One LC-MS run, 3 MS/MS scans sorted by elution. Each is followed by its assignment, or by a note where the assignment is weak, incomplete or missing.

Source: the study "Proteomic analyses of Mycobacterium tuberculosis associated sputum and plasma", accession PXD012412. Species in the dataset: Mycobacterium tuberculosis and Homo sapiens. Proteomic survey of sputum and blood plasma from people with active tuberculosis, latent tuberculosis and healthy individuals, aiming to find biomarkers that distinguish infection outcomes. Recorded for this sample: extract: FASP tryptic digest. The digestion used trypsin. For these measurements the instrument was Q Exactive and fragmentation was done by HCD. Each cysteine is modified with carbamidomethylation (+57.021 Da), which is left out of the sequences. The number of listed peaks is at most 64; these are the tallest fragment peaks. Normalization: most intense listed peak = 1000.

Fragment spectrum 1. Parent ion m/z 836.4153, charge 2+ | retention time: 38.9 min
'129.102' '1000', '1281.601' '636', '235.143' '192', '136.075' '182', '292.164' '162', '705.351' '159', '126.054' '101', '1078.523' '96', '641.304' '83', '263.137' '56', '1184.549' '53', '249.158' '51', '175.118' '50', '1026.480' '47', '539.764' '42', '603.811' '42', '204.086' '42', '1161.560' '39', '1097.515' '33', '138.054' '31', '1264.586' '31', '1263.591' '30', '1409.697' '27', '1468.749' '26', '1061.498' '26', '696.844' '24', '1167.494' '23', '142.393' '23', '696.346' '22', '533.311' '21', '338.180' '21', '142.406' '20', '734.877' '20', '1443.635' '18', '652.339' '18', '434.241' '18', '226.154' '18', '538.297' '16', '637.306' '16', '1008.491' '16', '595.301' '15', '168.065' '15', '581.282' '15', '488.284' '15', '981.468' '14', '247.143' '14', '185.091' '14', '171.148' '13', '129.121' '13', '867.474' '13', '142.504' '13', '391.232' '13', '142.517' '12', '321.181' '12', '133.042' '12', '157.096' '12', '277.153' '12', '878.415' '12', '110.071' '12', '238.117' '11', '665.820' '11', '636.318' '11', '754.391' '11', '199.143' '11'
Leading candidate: VYKPSAGN[HexNAc]NSLYR 0.85
PTMs: an N-acetylhexosamine on N8; Chemical formula: C73H114N20O25; Calculated monoisotopic mass: 1670.8264 Da; Precursor mass error: -6.2 ppm; From protein: Beta-2-glycoprotein 1 (APOH, P02749)
Annotation: 136.075 -> immonium Y, 157.096 -> internal-PS-CO, 175.118 -> y1, 185.091 -> internal-PS, 226.154 -> internal-KP, 235.143 -> a2, 249.158 -> internal-LY-CO, 263.137 -> b2, 277.153 -> internal-LY, 292.164 -> internal-YK, 338.180 -> y2, 391.232 -> b3, 434.241 -> y3-NH3, 488.284 -> b4, 538.297 -> y4, 641.304 -> y10^2, 652.339 -> y5, 696.346 -> y11-H2O^2, 696.844 -> y11-NH3^2, 705.351 -> y11^2, 1026.480 -> y7, 1097.515 -> y8, 1184.549 -> y9, 1263.591 -> y10-H2O, 1264.586 -> y10-H2O isotope, 1281.601 -> y10, 1409.697 -> y11

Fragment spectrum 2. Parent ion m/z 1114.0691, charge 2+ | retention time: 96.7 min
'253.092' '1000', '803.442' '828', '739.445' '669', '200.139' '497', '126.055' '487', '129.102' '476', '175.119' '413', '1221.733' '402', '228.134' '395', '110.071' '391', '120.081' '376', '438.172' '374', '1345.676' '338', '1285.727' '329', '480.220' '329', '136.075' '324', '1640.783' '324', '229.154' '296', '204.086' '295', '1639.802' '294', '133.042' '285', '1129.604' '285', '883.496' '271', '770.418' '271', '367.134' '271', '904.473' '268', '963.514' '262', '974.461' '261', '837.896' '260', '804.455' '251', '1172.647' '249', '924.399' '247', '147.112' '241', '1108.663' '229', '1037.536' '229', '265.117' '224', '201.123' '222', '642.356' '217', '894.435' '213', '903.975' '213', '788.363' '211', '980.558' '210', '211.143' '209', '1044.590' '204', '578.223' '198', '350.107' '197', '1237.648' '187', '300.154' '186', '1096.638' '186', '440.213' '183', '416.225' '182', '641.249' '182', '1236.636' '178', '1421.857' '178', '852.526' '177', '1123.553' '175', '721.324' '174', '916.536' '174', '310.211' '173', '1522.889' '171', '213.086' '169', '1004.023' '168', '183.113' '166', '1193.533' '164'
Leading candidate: DHNATS[HexNAc]ILQQLPLLSAM[Oxidation]R 0.50; DHNAT[HexNAc]SILQQLPLLSAM[Oxidation]R 0.30
The peaks do not settle the modification site.
Annotation under the best match: 110.071 -> immonium H, 175.119 -> y1, 253.092 -> b2, 350.107 -> b3-NH3, 367.134 -> b3, 416.225 -> y4-CH4SO, 438.172 -> b4, 480.220 -> y4, 739.445 -> y7-CH4SO, 803.442 -> y7, 852.526 -> y8-CH4SO, 924.399 -> b7-H2O, 1044.590 -> y9, 1172.647 -> y10, 1221.733 -> y11-CH4SO, 1285.727 -> y11

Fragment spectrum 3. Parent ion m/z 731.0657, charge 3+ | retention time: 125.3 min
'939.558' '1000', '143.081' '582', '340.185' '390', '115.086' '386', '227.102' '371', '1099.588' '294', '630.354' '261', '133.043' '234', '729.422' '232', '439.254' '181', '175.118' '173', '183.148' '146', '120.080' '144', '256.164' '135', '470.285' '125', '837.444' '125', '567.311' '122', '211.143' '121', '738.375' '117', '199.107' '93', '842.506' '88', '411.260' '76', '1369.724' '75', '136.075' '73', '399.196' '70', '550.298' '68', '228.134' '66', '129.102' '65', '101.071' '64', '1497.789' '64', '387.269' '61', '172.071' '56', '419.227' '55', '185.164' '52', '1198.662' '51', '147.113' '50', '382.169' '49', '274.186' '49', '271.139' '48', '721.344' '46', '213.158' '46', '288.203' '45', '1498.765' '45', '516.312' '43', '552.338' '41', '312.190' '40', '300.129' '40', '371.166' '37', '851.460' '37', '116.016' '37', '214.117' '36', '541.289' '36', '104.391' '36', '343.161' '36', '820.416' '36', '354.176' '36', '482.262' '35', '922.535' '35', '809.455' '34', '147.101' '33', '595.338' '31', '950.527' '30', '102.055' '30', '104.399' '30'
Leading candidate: [Carbamyl]-VLPELVQGNVCPLVNEVLR 0.75
Annotation: 101.071 -> immonium Q, 102.055 -> immonium E, 115.086 -> a1, 133.043 -> immonium C(cam), 143.081 -> b1, 172.071 -> internal-GN, 175.118 -> y1, 183.148 -> internal-LP-CO, 185.164 -> internal-LV-CO, 199.107 -> internal-PE-CO, 211.143 -> internal-LP, 213.158 -> internal-LV, 214.117 -> internal-NV, 227.102 -> internal-PE, 228.134 -> internal-VQ, 256.164 -> b2, 271.139 -> internal-GNV, 288.203 -> y2, 300.129 -> internal-QGN, 340.185 -> internal-LPE, 343.161 -> internal-VNE, 387.269 -> y3, 399.196 -> internal-VQGN, 439.254 -> internal-PELV, 470.285 -> y8^2, 482.262 -> b4, 516.312 -> y4, 541.289 -> y9-H2O^2, 550.298 -> y9^2, 567.311 -> internal-PELVQ, 595.338 -> b5, 630.354 -> y5, 729.422 -> y6, 842.506 -> y7, 922.535 -> y8-NH3, 939.558 -> y8, 1099.588 -> y9, 1198.662 -> y10, 1369.724 -> y12, 1497.789 -> y13